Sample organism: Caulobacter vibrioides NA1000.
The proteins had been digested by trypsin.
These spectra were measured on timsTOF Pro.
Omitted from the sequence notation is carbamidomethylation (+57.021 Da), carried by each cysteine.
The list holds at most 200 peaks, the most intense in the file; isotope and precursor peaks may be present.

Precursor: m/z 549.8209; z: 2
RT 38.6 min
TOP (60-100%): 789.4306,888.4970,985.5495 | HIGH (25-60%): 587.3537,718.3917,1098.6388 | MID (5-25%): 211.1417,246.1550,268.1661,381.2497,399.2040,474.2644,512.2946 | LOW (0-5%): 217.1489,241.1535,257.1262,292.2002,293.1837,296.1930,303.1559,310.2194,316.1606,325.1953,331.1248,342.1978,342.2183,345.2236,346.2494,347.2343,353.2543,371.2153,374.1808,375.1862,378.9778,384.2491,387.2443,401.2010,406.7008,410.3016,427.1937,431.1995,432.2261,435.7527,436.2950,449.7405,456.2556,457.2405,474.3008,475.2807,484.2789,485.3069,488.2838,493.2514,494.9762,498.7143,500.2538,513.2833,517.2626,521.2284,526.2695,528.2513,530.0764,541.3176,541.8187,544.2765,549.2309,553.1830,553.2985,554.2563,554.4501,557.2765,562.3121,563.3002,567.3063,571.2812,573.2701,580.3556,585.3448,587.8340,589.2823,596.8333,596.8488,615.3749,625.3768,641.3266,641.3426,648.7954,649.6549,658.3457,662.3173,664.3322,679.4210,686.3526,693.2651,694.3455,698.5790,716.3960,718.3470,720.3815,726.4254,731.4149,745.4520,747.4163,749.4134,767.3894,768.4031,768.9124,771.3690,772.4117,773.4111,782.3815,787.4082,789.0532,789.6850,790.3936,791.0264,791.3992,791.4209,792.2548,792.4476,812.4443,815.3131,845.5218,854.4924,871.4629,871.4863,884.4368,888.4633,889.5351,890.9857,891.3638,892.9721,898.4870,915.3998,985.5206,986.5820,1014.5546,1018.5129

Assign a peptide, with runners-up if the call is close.
LPVAMLEVAR - 99%

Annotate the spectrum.
211.1417 is b2 | 246.1550 is y2 | 268.1661 is internal PVA | 292.2002 is b3-H2O | 345.2236 is y3 | 353.2543 is a4 | 381.2497 is b4 | 399.2040 is internal PVAM | 435.7527 is y8-H2O²⁺ | 456.2556 is y4-H2O | 457.2405 is y4-NH3 | 474.2644 is y4 | 484.2789 is y9-H2O²⁺ | 512.2946 is b5 | 541.3176 is parent-NH3²⁺ | 541.8187 is parent-NH3²⁺ 13C | 587.3537 is y5 | 625.3768 is b6 | 718.3917 is y6 | 772.4117 is y7-NH3 | 789.4306 is y7 | 871.4629 is y8-NH3 | 888.4970 is y8 | 985.5495 is y9 | 1098.6388 is parent

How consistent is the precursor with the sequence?
Theoretical m/z = 549.8206, thus error = +0.5 ppm.